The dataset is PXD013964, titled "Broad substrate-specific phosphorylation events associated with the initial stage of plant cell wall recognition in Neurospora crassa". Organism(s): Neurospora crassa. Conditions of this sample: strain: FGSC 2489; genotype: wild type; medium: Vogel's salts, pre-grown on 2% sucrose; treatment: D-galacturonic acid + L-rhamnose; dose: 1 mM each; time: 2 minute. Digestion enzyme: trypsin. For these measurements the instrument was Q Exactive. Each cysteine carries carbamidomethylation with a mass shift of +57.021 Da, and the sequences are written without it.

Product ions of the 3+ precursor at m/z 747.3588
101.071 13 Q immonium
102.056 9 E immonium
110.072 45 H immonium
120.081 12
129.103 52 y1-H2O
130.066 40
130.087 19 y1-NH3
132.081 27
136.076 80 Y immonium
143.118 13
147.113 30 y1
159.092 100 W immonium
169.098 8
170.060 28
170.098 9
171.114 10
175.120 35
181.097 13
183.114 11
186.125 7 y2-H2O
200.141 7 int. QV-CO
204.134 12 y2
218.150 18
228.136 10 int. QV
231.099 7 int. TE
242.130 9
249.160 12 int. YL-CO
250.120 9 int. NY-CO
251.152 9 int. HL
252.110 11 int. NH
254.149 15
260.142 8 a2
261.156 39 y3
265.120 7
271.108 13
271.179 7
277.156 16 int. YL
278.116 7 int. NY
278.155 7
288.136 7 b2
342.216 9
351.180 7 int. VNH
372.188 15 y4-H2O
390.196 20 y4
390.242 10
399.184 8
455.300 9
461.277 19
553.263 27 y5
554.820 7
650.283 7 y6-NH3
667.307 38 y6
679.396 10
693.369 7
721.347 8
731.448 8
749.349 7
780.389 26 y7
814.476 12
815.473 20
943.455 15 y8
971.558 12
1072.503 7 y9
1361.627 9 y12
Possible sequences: {"WTQVNHLSTTEYLNYEGGK": "99%"}
PTMs: none | Theoretical neutral mass: 2239.0546 Da | Bonds covered: 11 of 18 | Source protein: methionine--tRNA ligase (NCU07451, Q7SF04) | Location: 356-374 | Species: Neurospora crassa | Residues whose order the peaks leave open: W1-T2, Q3-L7, S8-T10